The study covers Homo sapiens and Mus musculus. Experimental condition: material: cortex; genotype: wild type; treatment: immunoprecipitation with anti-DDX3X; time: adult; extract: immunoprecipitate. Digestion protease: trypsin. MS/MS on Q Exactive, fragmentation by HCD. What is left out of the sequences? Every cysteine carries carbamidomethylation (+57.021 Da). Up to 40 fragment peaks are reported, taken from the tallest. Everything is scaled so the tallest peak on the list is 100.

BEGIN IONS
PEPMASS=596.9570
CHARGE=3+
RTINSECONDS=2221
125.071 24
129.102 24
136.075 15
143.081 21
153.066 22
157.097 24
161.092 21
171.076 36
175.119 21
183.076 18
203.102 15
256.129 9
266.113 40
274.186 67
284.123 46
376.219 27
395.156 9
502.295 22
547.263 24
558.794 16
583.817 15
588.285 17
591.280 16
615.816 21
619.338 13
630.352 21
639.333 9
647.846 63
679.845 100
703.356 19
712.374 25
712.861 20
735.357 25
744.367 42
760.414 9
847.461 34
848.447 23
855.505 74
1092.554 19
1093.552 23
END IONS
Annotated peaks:
175.119  y1 +R
274.186  y2 +V
502.295  y4 +VE
630.352  y5 +Q
855.505  y7 +PK
558.794  y9^2 +NM(ox)
615.816  y10^2 +N
679.845  y12^2 +GA
744.367  y13^2 +E
583.817  y10-CH4SO^2
647.846  y12-CH4SO^2
735.357  y13-H2O^2
183.076  b2-H2O
284.123  b3-H2O
591.280  parent-NH3^3
Putative IDs:
1. (ac)-ASTEGANNM(ox)PKQVEVR - 0.99
Formula: C72H121N23O28S
Monoisotopic mass: 1787.8472 Da
Precursor mass error: +1.1 ppm
Backbone bonds with an ion: 9 of 15
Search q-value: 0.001
Measured neutral mass: 1787.849 Da
Order taken from the database: A1-T3, G5-A6, N8-M9, P10-K11, V13-E14